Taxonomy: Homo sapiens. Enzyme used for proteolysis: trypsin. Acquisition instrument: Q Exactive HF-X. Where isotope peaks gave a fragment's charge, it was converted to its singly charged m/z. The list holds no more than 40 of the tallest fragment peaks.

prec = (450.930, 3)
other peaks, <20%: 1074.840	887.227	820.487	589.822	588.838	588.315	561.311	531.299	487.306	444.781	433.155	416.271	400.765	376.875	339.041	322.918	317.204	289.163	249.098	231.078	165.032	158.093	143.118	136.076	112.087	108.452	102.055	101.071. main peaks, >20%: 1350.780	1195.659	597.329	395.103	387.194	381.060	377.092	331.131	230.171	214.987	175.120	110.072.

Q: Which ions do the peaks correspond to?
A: 175.12 y1 +R; 289.16 y2 +N; 820.49 y5 +K[TMT6plex]SS; 317.20 b1 +[TMT6plex]-S; 416.27 b2 +V; 531.30 b3 +D; 444.78 b4++ +K[TMT6plex]; 588.84 b7++ +SSN; 158.09 y1-NH3; 1350.78 precursor; 112.09 imm R-NH3; 230.17 cleaved tag

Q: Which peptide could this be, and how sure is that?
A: [TMT6plex]-SVDK[TMT6plex]SSNR [0.99]

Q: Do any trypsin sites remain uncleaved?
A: The number of missed sites is 1: after K4.

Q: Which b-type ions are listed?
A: b1, b2, b3, b4 and b7.

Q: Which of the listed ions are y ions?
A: y1, y2 and y5.

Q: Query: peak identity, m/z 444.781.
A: m/z 444.781 is due to b4++, that is, the first 4 residues (SVDK), charge 2+.